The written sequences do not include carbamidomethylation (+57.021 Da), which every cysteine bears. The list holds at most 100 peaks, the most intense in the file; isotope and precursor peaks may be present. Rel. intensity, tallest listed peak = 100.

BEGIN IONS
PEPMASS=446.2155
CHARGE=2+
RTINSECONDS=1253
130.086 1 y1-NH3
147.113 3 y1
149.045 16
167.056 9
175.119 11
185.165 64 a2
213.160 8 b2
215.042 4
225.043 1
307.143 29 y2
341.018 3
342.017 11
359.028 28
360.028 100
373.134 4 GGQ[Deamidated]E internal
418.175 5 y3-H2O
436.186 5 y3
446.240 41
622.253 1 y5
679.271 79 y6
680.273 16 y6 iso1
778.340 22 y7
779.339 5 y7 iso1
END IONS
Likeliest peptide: IVGGQ[Deamidated]ECK
Certainty: 95%
Runners-up: none found
Chemical formula: C36H62N10O14S; Matched intensity: 52%; Protein: Coagulation factor X (F10, P00742); Residues: 235-242; Taxon: Homo sapiens; Precursor neutral mass: 890.416 Da

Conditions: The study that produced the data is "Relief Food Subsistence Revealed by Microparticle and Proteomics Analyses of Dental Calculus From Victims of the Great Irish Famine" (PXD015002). Sample organism: Homo sapiens. Sample conditions: material: dental calculus (archaeological). Digestion enzyme: trypsin. Data acquired on Q Exactive.